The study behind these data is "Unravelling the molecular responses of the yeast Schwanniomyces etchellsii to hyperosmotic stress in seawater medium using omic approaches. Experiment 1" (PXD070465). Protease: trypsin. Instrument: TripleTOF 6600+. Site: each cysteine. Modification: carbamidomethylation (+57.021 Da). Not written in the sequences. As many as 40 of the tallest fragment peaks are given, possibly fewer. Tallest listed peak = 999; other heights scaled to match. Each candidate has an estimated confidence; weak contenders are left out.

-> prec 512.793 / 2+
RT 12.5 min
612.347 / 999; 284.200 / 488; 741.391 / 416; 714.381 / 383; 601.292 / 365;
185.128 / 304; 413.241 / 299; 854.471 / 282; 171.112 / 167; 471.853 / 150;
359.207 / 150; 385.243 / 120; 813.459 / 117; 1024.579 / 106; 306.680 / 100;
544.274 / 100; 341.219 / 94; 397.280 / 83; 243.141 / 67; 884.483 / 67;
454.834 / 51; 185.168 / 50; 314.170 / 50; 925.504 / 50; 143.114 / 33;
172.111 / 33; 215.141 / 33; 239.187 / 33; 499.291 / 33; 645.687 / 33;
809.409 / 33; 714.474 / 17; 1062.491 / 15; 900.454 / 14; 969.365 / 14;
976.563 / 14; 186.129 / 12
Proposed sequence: VAIEPGVPSR
Estimated probability: 0.99
Molecular formula: C45H77N13O14
Share of listed intensity explained: 66%
Bonds covered: 5 of 9
Measured neutral mass: 1023.571 Da
Order not shown by the fragments: P5-V7, P8-R10
Fragment matches:
mz,ion
359.207,y3
612.347,y6
306.680,y6++
741.391,y7
854.471,y8
925.504,y9
171.112,b2
284.200,b3
413.241,b4
385.243,a4
1024.579,prec
185.128,AI internal
314.170,AIE internal
186.129,AI internal 13C